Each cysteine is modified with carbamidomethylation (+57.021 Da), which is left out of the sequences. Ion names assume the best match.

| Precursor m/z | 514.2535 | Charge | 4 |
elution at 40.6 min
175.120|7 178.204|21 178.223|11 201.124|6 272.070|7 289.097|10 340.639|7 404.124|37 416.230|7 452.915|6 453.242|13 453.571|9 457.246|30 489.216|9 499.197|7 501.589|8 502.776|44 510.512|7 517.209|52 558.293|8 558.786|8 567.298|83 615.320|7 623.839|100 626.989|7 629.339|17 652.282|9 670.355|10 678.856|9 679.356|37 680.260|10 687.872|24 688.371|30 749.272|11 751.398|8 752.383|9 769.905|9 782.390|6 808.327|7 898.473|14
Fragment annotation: y1 at 175.12, b2-NH3 at 272.07, b2 at 289.10, b3 at 404.12, y10 3+ at 416.23, a4 at 489.22, b4-H2O at 499.20, y8 2+ at 502.78, b4 at 517.21, y9-H2O 2+ at 558.29, y9-NH3 2+ at 558.79, y9 2+ at 567.30, y10-NH3 2+ at 615.32, y10 2+ at 623.84, y11-NH3 2+ at 679.36, y11 2+ at 687.87, y11 2+ isotope at 688.37, b6 at 808.33
Putative IDs:
  CQDLYQLEGNKRITCR (99%)
Modified residues: only the fixed ones
Elemental formula: C84H140N28O28S2
Matched intensity: 67%
Cleavages seen: 8 of 15
Neutral mass: 2052.985 Da
Order not fixed by the main ion series: C1-Q2, G9-C15

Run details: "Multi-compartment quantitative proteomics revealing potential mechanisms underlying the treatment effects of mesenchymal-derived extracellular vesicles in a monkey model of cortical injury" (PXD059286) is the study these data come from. Sample source (organism): Macaca mulatta. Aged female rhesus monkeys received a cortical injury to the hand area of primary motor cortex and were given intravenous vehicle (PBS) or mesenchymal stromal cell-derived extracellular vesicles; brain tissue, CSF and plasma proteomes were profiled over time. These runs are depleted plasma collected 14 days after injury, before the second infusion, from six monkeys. The sample: material: depleted plasma; health: cortical injury of primary motor cortex; time: 14 days after injury (before second infusion). Peptides were generated by digestion with trypsin. Run on Orbitrap Fusion Lumos, fragmented with HCD.